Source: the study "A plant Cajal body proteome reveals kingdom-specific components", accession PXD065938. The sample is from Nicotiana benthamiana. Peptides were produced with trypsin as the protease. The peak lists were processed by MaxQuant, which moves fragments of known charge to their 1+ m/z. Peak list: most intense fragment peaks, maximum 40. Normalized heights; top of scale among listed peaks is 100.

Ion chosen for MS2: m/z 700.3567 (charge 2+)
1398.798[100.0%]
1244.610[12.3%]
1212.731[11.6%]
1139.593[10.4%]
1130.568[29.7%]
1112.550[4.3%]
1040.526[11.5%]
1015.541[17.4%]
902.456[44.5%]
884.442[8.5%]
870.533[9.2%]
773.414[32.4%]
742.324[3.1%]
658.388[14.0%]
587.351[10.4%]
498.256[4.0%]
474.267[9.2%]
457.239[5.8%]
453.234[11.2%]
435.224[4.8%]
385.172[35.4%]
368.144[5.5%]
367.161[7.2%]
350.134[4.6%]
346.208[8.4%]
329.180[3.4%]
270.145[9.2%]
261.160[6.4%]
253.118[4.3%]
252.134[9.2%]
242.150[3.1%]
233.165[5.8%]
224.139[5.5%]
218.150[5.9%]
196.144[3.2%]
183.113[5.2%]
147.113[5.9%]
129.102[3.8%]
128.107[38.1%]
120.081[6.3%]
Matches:
- (+42.01)-LNDLEDALQQAK (confidence 0.55)
Matched peaks:
1398.798[100.0%] "none"
1244.610[12.3%] "y11+"
1212.731[11.6%] "none"
1139.593[10.4%] "none"
1130.568[29.7%] "y10+"
1112.550[4.3%] "y10-H2O+"
1040.526[11.5%] "none"
1015.541[17.4%] "y9+"
902.456[44.5%] "y8+"
884.442[8.5%] "y8-H2O+"
870.533[9.2%] "none"
773.414[32.4%] "y7+"
742.324[3.1%] "b6+"
658.388[14.0%] "y6+"
587.351[10.4%] "y5+"
498.256[4.0%] "b4+"
474.267[9.2%] "y4+"
457.239[5.8%] "y4-NH3+"
453.234[11.2%] "none"
435.224[4.8%] "none"
385.172[35.4%] "b3+"
368.144[5.5%] "b3-NH3+"
367.161[7.2%] "b3-H2O+"
350.134[4.6%] "none"
346.208[8.4%] "y3+"
329.180[3.4%] "y3-NH3+"
270.145[9.2%] "b2+"
261.160[6.4%] "none"
253.118[4.3%] "b2-NH3+"
252.134[9.2%] "b2-H2O+"
242.150[3.1%] "a2+"
233.165[5.8%] "none"
224.139[5.5%] "none"
218.150[5.9%] "y2+"
196.144[3.2%] "none"
183.113[5.2%] "none"
147.113[5.9%] "y1+"
129.102[3.8%] "y1-H2O+"
128.107[38.1%] "a1+"
120.081[6.3%] "none"